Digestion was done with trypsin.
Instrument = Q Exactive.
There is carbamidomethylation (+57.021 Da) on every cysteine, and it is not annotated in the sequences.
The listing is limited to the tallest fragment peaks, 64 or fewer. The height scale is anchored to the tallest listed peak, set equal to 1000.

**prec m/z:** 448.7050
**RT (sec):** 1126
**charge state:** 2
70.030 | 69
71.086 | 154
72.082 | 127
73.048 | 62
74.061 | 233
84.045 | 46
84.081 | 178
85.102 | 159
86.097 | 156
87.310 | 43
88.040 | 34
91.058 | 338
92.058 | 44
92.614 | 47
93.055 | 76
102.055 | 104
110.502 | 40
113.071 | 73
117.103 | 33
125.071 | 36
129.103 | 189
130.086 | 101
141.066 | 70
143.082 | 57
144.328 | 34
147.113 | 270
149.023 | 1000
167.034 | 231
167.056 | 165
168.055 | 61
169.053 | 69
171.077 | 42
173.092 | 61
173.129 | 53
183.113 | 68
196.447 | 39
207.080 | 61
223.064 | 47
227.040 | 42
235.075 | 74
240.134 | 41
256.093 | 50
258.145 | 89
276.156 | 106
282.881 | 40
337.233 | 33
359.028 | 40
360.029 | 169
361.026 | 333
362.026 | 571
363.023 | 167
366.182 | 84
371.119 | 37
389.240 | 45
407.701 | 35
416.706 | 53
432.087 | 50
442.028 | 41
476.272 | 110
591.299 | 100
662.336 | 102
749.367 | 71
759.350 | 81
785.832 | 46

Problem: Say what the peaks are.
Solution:
84.045	E-H2O immonium
84.081	K-NH3 immonium
86.097	L/I immonium
88.040	D immonium
102.055	E immonium
129.103	y1-H2O+
130.086	y1-NH3+
147.113	y1+
171.077	b2-CH4SO+
207.080	a2+
235.075	b2+
258.145	y2-H2O+
276.156	y2+
366.182	y7-H2O++
389.240	y3+
416.706	p-CH4SO++
476.272	y4+
591.299	y5+
662.336	y6+
749.367	y7+

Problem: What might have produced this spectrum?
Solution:
  M[+15.9949]SADSIEK - 99%

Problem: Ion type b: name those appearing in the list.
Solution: b2.